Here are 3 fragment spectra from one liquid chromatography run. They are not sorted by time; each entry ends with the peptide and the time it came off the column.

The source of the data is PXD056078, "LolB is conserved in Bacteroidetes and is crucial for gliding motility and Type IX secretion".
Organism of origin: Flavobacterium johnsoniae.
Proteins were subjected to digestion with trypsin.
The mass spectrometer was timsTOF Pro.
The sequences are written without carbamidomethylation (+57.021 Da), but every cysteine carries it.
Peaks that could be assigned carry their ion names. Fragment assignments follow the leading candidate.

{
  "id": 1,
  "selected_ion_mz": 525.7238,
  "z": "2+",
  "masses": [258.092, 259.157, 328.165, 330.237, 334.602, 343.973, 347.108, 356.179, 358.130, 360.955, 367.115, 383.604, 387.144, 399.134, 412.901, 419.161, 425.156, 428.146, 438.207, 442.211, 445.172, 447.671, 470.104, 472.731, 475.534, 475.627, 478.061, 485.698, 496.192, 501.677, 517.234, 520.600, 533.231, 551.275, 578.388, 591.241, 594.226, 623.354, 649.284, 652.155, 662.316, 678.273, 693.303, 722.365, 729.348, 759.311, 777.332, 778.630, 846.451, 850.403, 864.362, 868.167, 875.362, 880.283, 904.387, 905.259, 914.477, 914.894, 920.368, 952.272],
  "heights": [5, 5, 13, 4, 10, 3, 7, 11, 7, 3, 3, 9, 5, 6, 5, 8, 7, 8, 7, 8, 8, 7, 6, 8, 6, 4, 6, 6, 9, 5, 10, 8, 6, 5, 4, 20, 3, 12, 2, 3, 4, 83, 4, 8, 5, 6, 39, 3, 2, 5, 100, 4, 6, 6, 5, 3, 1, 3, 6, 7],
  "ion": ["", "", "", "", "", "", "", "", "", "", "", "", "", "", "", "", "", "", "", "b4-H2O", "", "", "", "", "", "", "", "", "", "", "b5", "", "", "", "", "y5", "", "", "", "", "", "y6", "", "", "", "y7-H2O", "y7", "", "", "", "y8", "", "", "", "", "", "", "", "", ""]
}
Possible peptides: {"WSVSGDRED": "98%"}
RT: 18.4 min

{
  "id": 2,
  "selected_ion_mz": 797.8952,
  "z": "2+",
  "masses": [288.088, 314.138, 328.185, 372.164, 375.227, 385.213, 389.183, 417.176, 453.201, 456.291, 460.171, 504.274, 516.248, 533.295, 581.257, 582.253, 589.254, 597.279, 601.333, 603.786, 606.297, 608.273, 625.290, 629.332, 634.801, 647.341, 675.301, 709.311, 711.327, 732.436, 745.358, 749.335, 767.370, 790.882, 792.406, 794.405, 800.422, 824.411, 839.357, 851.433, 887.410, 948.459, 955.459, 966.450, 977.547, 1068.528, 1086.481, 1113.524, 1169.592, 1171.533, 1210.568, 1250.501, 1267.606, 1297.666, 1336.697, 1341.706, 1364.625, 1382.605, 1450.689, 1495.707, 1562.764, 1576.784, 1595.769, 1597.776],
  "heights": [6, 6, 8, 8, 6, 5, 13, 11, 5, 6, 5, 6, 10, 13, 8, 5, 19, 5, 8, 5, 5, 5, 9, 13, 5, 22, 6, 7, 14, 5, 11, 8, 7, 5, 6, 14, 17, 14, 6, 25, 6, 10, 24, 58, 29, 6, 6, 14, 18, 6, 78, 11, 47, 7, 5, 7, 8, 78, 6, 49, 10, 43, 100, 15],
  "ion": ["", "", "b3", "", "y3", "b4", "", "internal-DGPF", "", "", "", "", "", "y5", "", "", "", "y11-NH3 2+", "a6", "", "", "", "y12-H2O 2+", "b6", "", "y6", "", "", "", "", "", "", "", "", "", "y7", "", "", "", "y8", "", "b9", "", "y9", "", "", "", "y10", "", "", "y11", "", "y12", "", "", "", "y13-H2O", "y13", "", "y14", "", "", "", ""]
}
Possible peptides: {"VIDGPFN(+0.98)GFNGTVEK": "99%"}
RT: 37.6 min

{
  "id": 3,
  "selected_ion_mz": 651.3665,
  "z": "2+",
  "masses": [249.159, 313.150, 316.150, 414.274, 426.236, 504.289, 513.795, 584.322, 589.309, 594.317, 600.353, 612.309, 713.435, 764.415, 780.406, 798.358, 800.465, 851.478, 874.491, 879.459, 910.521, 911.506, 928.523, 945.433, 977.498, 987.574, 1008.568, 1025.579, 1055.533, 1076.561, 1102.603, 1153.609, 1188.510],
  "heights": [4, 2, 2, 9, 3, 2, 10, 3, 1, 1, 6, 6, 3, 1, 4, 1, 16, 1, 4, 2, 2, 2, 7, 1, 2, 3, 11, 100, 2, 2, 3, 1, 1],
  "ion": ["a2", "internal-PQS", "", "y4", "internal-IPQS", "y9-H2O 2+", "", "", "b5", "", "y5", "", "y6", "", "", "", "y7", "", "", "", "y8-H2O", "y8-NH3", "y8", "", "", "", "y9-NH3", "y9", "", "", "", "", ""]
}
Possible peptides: {"YIPQSLWPAVK": "99%"}
RT: 43.0 min